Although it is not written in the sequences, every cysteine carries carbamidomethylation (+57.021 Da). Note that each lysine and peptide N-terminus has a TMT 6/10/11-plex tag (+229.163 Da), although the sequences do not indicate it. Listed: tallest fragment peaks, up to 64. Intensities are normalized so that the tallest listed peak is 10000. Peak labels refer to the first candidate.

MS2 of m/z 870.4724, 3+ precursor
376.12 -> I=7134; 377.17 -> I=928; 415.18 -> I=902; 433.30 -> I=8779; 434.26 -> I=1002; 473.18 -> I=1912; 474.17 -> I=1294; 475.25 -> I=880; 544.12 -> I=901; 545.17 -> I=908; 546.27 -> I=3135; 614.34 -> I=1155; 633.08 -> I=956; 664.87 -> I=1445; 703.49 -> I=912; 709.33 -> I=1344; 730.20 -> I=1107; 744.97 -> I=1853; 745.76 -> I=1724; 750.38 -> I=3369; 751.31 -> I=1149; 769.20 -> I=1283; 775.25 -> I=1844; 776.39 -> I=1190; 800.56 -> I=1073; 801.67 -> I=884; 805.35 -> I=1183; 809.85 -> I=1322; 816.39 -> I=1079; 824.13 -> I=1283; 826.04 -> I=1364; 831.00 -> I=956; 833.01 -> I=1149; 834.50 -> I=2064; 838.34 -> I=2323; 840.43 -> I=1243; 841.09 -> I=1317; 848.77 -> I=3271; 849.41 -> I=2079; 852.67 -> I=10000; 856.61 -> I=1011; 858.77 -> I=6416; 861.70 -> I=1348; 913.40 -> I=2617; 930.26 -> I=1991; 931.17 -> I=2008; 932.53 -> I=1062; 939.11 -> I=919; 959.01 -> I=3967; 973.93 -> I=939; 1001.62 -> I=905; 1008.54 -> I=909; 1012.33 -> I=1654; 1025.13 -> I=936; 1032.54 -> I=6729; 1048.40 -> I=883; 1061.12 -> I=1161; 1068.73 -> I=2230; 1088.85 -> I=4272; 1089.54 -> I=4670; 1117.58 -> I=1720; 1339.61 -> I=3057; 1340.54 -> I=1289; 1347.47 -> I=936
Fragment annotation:
mz,ion
433.30,y2
376.12,y1
1032.54,b15 2+
1089.54,b16 2+
959.01,b14 2+
750.38,y5
848.77,b12 2+
546.27,y3
1339.61,b9
913.40,y6
838.34,b5
775.25,b11 2+
1117.58,b17 2+
1340.54,b9 13C
751.31,y5 13C
434.26,y2 13C
377.17,y1 13C
415.18,y2-H2O
Rank 1: IAYFNNCLNPLFYGFLGK
Posterior probability: 90%
Alternatives: none in contention
Modified residues: only the fixed ones; Precursor mass error: +1.4 ppm; Share of listed intensity explained: 43%; Cleavages seen: 9 of 17; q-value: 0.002

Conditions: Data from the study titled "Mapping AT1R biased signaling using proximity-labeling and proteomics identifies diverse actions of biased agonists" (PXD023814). Derived from Homo sapiens. Experimental condition: material: cells (streptavidin-enriched proximity-labeled proteins); genotype: doxycycline-inducible AT1R-APEX overexpression; extract: biotin-streptavidin enrichment; method: TMT multiplexed labeling, Orbitrap. Enzyme used for proteolysis: trypsin. Dissociation method: CID. MS2 resolution: low (0.5 m/z tolerance).